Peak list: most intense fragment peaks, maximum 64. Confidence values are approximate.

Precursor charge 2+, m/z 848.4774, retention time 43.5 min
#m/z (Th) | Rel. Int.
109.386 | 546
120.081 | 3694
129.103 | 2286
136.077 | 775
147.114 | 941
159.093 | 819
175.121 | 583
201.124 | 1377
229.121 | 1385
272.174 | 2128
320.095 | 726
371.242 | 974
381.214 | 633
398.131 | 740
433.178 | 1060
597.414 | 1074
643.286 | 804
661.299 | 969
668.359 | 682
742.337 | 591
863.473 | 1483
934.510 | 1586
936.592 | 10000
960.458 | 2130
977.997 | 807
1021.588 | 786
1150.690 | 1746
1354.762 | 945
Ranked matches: {"EVLGM(ox)DVPLELIVPR": "99%"}
PTMs: oxidation on M5; Chemical formula: C76H130N18O23S; Precursor error: +7.4 ppm; Intensity explained: 59%; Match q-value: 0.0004; Protein: DRTGG domain-containing protein (SAMN02745219_01242, A0A1M6EMC6); Residues: 57-71; Observed mass: 1694.940 Da; Stretches of unproven order: E1-V2, G4-M5, P8-E10
Peak labels:
  175.121 y1 +R
  272.174 y2 +P
  371.242 y3 +V
  597.414 y5 +LI
  936.592 y8 +PLE
  1150.690 y10 +DV
  1354.762 y12 +GM(ox)
  229.121 b2 +EV
  661.299 b6
  381.214 b4-H2O
  643.286 b6-H2O
  742.337 b7-H2O
  201.124 a2
  320.095 GM(ox)D internal
  433.178 LGM(ox)D internal

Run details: Sample organism: Desulfofundulus sp. TPOSR. Recorded for this sample: strain: TPOSR (DSM 110707); genome: GCF_011393055.1; material: cells; treatment: lactate (20 mM) as electron donor; time: mid-exponential phase. Enzyme: trypsin. For these measurements the instrument was Orbitrap Exploris 480 and fragmentation was done by HCD.